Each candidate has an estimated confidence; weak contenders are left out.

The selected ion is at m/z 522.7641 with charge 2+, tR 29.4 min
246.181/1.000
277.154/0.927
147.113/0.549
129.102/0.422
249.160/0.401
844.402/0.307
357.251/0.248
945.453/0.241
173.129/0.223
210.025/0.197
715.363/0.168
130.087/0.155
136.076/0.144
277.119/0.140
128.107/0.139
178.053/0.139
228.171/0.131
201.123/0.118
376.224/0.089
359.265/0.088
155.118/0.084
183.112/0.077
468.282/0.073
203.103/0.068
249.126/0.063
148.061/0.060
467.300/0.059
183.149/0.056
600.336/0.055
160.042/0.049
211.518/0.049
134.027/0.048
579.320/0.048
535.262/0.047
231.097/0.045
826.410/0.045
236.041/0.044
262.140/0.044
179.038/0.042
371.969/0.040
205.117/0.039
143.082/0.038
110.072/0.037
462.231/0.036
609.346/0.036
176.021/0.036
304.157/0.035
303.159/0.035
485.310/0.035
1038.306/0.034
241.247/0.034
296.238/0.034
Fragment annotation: 147.113 y1 +K | 357.251 y3 +PI | 485.310 y4 +Q | 600.336 y5 +D | 715.363 y6 +D | 844.402 y7 +E | 945.453 y8 +T | 201.123 b2 +VT | 129.102 y1-H2O | 130.087 y1-NH3 | 467.300 y4-H2O | 468.282 y4-NH3 | 183.112 b2-H2O | 173.129 a2
Best match: VTEDDQPIK
ID confidence: firm, 99%
Mods: none | Chemical formula: C44H73N11O18 | Theoretical neutral mass: 1043.5135 Da | Matched intensity: 37% | Backbone bonds with an ion: 7 of 8 | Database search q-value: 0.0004

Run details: The sample was digested using trypsin. Instrument: Q Exactive (fragmentation by HCD).